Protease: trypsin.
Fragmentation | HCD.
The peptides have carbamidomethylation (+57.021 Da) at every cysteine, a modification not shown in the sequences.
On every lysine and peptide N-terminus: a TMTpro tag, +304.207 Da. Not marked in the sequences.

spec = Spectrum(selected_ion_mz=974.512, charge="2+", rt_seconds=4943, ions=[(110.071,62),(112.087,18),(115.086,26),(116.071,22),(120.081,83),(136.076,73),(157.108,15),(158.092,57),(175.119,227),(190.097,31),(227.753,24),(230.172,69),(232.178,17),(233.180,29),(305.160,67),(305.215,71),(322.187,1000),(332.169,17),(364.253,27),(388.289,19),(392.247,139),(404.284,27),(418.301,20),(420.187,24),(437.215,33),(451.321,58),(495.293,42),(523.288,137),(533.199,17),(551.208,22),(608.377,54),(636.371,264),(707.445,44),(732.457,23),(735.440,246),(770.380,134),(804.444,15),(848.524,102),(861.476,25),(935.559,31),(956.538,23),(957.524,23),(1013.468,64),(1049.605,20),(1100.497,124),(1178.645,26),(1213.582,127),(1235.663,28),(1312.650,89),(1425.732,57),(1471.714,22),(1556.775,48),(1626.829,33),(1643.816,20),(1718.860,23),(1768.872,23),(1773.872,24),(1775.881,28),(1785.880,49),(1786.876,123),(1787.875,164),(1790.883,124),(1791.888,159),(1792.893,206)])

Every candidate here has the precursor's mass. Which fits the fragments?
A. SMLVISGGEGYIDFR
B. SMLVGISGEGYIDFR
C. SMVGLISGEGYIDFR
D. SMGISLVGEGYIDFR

Answer: A
Totals of matched b and y ions: 20 for A, 17 for B, 13 for C and 13 for D.

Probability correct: 0.99
Assignments:
| m/z | ion |
|---|---|
| 112.087 | imm(R-NH3) |
| 120.081 | imm(F) |
| 136.076 | imm(Y) |
| 157.108 | y(1)-H2O |
| 158.092 | y(1)-NH3 |
| 175.119 | y(1) |
| 305.160 | y(2)-NH3 |
| 305.215 | whole tag |
| 322.187 | y(2) |
| 364.253 | a(1) |
| 392.247 | b(1) |
| 420.187 | y(3)-NH3 |
| 437.215 | y(3) |
| 495.293 | a(2) |
| 523.288 | b(2) |
| 608.377 | a(3) |
| 636.371 | b(3) |
| 707.445 | a(4) |
| 735.440 | b(4) |
| 770.380 | y(6) |
| 848.524 | b(5) |
| 935.559 | b(6) |
| 1013.468 | y(9) |
| 1049.605 | b(8) |
| 1100.497 | y(10) |
| 1178.645 | b(9) |
| 1213.582 | y(11) |
| 1235.663 | b(10) |
| 1312.650 | y(12) |
| 1425.732 | y(13) |
| 1556.775 | y(14) |
| 1626.829 | b(13) |